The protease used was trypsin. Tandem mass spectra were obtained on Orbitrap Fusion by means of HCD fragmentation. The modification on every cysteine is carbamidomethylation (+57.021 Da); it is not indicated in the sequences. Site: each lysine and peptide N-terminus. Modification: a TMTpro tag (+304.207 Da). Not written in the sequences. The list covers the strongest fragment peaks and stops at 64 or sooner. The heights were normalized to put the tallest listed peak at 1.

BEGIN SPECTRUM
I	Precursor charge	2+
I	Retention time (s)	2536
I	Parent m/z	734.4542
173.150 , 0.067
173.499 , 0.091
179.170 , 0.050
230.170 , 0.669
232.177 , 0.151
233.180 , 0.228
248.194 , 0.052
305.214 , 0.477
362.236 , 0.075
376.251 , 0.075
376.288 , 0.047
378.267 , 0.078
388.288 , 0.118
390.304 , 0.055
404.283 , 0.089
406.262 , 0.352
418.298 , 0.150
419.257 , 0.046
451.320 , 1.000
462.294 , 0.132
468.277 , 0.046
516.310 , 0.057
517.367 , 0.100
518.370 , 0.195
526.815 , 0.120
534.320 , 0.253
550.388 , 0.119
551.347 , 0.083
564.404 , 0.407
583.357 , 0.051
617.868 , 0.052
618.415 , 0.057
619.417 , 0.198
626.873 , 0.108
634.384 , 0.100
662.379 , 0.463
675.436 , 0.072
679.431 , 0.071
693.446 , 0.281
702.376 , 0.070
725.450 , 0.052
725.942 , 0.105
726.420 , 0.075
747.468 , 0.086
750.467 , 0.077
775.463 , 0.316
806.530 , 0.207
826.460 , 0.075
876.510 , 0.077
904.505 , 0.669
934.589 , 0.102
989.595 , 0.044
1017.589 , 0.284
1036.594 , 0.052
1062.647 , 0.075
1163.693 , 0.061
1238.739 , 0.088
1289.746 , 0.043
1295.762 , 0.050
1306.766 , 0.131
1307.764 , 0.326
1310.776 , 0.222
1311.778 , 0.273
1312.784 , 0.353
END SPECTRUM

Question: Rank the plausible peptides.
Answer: TQQLEIK
Probability correct: 0.90
Could also be: TQQLELK 0.10
These differ only by I and L, which have the same mass.

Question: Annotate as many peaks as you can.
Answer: y1+ at 451.320, y2+ at 564.404, y3+ at 693.446, y4+ at 806.530, y5+ at 934.589, y6+ at 1062.647, b1+ at 406.262, b2+ at 534.320, b3+ at 662.379, b4+ at 775.463, b5+ at 904.505, b6+ at 1017.589, y3-H2O+ at 675.436, b2-H2O+ at 516.310, a1+ at 378.267, a3+ at 634.384, a4+ at 747.468, a5+ at 876.510, a6+ at 989.595, precursor-H2O++ at 725.450, precursor-NH3++ at 725.942, whole tag at 305.214

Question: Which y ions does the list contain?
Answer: y1, y2, y3, y4, y5 and y6.